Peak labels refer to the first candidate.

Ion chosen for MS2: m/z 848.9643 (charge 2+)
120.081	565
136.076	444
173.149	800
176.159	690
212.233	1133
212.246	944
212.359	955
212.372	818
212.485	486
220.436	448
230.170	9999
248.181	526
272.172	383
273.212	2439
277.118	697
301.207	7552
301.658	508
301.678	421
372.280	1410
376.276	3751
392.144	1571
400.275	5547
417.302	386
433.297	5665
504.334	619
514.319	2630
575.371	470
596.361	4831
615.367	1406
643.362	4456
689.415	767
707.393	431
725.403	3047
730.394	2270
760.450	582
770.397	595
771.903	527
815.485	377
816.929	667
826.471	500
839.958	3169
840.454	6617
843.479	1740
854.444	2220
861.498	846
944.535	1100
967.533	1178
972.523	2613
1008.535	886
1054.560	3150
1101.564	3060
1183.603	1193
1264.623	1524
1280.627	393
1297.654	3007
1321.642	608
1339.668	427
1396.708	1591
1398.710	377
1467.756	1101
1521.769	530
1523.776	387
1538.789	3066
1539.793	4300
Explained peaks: 376.276 [y1 +K(+229.16)] | 433.297 [y2 +G] | 596.361 [y3 +Y] | 725.403 [y4 +E] | 854.444 [y5 +E] | 967.533 [y6 +L] | 1054.560 [y7 +S] | 1183.603 [y8 +E] | 1297.654 [y9 +N] | 1396.708 [y10 +V] | 301.207 [b1 +(+229.16)-A] | 400.275 [b2 +V] | 514.319 [b3 +N] | 643.362 [b4 +E] | 730.394 [b5 +S] | 843.479 [b6 +L] | 972.523 [b7 +E] | 1101.564 [b8 +E] | 1264.623 [b9 +Y] | 1321.642 [b10 +G] | 707.393 [y4-H2O] | 1280.627 [y9-NH3] | 273.212 [a1] | 372.280 [a2] | 615.367 [a4] | 815.485 [a6] | 839.958 [prec-H2O^2] | 840.454 [prec-NH3^2] | 136.076 [Imm-Y] | 230.170 [tag ion]
Possible identities:
- (+229.16)-AVNESLEEYGK(+229.16)	confident
Modified residues: a TMT 6/10/11-plex tag on the N-terminus and a TMT 6/10/11-plex tag on K11
Precursor mass error: +3.3 ppm
Explained intensity: 75%
Bonds covered: 10 of 10
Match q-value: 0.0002

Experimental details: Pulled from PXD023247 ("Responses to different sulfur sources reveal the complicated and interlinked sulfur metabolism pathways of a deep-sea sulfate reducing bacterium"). Sample source (organism): Oceanidesulfovibrio marinus. Recorded for this sample: run type: fraction series; strain: CS1; material: cells. Proteins were subjected to digestion with trypsin. Instrument used: Q Exactive Plus. Fragmentation used: HCD.